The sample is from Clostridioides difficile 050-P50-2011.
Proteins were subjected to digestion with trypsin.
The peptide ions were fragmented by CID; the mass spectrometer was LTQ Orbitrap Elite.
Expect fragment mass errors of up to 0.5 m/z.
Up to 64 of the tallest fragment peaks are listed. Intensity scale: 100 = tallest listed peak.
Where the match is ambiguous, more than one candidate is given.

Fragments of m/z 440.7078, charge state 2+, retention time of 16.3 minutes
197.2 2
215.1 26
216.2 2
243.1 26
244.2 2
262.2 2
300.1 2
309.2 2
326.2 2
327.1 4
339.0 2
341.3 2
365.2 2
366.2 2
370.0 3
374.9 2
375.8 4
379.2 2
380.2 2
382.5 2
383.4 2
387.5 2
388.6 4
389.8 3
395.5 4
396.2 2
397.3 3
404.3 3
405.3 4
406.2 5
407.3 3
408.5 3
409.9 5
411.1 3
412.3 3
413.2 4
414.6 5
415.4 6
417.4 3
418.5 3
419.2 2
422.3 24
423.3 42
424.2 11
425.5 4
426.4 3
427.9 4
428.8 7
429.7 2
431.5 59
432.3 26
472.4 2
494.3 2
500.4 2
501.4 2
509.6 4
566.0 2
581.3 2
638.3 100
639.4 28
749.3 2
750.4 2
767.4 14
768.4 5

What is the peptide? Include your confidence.
* LEGSTMDK - 95%

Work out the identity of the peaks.
mz,ion
638.3,y6
431.5,precursor-H2O++
639.4,y6 isotope
215.1,a2
243.1,b2
767.4,y7
768.4,y7 isotope

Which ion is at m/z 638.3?
Identity of m/z 638.3: y6 - the last 6 residues (GSTMDK), charge 1+.

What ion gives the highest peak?
m/z 638.3 is identified as y6, representing the last 6 residues (GSTMDK), charge 1+.

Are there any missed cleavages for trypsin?
Missed cleavages: none.